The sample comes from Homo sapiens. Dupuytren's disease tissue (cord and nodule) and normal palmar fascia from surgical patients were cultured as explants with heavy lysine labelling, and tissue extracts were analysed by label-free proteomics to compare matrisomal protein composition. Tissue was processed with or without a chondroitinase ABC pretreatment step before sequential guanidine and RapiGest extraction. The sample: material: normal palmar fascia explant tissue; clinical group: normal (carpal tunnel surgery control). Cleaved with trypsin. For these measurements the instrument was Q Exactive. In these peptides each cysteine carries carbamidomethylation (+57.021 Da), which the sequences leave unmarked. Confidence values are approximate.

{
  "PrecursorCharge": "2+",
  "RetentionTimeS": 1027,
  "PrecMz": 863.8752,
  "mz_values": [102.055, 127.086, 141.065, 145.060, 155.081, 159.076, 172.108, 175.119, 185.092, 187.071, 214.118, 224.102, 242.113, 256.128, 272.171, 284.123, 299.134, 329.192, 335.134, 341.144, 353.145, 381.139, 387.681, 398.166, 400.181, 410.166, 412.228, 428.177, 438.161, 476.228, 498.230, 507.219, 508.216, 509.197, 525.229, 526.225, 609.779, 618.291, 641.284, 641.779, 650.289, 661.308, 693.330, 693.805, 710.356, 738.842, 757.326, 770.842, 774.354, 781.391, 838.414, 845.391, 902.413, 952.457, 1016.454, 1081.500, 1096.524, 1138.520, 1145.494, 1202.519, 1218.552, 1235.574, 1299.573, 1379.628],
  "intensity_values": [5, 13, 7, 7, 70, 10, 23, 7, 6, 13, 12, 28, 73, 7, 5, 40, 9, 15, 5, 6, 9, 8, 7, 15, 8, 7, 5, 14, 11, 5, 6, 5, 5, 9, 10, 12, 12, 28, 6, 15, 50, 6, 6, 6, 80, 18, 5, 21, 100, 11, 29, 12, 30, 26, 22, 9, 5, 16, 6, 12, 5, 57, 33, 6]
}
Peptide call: GEPGSPGENGAP(ox)GQM(ox)GPR
How sure: 90%
Theoretical neutral mass: 1725.7377 Da
Mass error: -1.1 ppm
Intensity explained: 89%
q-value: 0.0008
Protein match: Collagen alpha-1(I) chain (COL1A1, P02452)
Position in protein: 287-304
Organism: Homo sapiens
Precursor neutral mass: 1725.736 Da
Order not shown by the fragments: G1-E2, G13-Q14
Fragment ions: 774.354: y7 | 710.356: y7-CH4SO | 242.113: int PGS | 155.081: int PG | 1235.574: y13-CH4SO | 650.289: y13++ | 284.123: b3 | 1299.573: y13 | 902.413: y9 | 838.414: y9-CH4SO | 618.291: y13-CH4SO++ | 224.102: int PGS-H2O | 952.457: y10-CH4SO | 1016.454: y10 | 770.842: y16++ | 738.842: y16-CH4SO++ | 1138.520: y12-CH4SO | 398.166: int PGEN | 329.192: y3 | 641.779: y13-NH3++ | 428.177: b5 | 127.086: int PG-CO | 187.071: b2 | 526.225: int PGENGA | 845.391: y8 | 1202.519: y12 | 781.391: y8-CH4SO | 159.076: a2 | 525.229: b6 | 1081.500: y11-CH4SO | 299.134: int P(ox)GQ | 400.181: a5 | 256.128: a3 | 410.166: b5-H2O | 145.060: int GS | 175.119: y1 | 641.284: y13-H2O++ | 693.805: y14++ | 1379.628: y15-CH4SO | 1145.494: y11 | 661.308: y6 | 185.092: int SP | 341.144: b4 | 272.171: y2 | 757.326: y7-NH3 | 102.055: immonium E | 507.219: b6-H2O | 412.228: y4-CH4SO | 476.228: y4